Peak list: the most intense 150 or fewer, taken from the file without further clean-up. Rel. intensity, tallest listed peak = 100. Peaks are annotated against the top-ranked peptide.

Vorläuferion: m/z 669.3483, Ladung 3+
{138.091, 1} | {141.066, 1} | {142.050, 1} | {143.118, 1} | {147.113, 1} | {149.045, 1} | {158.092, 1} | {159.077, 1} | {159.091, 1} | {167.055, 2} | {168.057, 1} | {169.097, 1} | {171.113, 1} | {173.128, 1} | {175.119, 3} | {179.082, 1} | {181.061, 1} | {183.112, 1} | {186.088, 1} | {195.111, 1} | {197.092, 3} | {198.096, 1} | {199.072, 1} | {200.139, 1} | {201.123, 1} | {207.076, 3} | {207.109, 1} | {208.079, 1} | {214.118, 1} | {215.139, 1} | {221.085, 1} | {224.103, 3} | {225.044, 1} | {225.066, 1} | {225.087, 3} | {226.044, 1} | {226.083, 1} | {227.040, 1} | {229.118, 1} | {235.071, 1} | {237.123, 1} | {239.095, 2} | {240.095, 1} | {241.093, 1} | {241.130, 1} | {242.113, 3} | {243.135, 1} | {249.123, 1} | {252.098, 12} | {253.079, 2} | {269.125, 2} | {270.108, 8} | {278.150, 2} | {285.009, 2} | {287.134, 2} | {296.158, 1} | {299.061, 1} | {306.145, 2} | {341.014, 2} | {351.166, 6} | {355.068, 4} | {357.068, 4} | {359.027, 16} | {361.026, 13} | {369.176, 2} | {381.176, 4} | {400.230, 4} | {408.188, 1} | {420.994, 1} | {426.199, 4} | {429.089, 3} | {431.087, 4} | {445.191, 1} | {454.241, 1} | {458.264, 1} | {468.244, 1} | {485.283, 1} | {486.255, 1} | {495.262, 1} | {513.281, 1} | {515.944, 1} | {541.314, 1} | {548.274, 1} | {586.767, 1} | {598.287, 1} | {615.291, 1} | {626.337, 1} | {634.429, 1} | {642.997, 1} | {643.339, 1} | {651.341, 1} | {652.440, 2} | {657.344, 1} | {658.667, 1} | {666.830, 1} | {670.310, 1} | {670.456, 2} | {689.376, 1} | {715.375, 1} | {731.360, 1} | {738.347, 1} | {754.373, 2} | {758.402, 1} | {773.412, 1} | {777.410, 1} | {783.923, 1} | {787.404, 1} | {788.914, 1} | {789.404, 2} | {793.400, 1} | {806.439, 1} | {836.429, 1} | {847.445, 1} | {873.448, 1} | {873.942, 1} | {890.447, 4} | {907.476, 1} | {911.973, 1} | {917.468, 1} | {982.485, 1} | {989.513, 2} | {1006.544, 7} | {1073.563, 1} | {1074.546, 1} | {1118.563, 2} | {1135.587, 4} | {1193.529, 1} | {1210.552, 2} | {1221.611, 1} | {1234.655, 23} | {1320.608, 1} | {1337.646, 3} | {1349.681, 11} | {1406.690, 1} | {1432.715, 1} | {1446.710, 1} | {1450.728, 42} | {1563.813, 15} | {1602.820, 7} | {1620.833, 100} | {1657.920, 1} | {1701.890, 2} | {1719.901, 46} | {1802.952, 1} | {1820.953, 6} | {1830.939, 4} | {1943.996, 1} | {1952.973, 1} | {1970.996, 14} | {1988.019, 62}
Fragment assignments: 175.119 y1, 400.230 y4, 907.476 y8, 454.241 y8²⁺, 1006.544 y9, 1135.587 y10, 1234.655 y11, 1349.681 y12, 1563.813 y14, 1620.833 y15, 1719.901 y16, 1820.953 y17, 186.088 b1, 287.134 b2, 626.337 y6-NH3, 789.404 y7-NH3, 890.447 y8-NH3, 989.513 y9-NH3, 495.262 y9-NH3²⁺, 1118.563 y10-NH3, 666.830 y12-NH3²⁺, 773.412 y14-H2O²⁺, 1602.820 y15-H2O, 1701.890 y16-H2O, 1802.952 y17-H2O, 269.125 b2-H2O, 270.108 b2-NH3, 369.176 b3-NH3, 426.199 b4-NH3, 754.373 b7-H2O, 982.485 b9-H2O, 158.092 a1, 143.118 internal-GL-CO, 171.113 internal-GL, 173.128 internal-TV-CO, 183.112 internal-TV-H2O, 201.123 internal-TV, 215.139 internal-LT, 229.118 internal-VE, 445.191 internal-TDVE
Best hit: (cam)-QTVGLTDVEVTYSRPGAR (fair)

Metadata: The sample material stems from Flavobacterium johnsoniae. Digestion enzyme: trypsin. Instrument | Q Exactive Plus. The peak lists were processed by MaxQuant, which moves fragments of known charge to their 1+ m/z.